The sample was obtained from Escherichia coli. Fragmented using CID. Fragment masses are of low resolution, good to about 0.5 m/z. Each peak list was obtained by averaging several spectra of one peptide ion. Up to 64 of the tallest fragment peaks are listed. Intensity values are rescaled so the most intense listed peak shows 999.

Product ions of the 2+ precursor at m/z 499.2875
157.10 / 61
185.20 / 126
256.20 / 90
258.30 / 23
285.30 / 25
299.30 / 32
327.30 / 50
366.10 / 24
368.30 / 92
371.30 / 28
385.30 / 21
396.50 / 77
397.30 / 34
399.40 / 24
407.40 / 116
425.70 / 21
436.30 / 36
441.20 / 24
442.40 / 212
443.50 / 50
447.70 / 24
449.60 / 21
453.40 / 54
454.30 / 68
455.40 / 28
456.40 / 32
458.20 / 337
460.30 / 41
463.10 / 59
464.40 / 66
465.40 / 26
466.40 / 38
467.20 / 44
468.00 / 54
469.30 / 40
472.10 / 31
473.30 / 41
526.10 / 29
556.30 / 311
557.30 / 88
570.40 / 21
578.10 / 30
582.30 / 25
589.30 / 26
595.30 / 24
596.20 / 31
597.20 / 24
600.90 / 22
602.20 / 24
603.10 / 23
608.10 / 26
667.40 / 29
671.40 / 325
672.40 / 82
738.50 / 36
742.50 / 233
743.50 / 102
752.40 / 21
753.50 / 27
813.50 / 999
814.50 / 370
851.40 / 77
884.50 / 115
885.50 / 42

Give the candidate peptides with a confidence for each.
LAAADPQALK - almost certain, 99%

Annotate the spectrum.
y8 at 813.50, y8 iso1 at 814.50, y6 at 671.40, y5 at 556.30, y7 at 742.50, b5 or y4-NH3 at 442.40, b2 at 185.20, y8 2+ at 407.40, y9 at 884.50, y7 iso1 at 743.50, b3 at 256.20, y5 iso1 at 557.30, y6 iso1 at 672.40, a2 at 157.10, b4 at 327.30, y9 iso1 at 885.50, b8 at 738.50, a4 at 299.30, b7 at 667.40

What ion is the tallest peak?
m/z 813.50, ion y8, the last 8 residues (AADPQALK), charge 1+.

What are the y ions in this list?
y5, y6, y7, y8 and y9.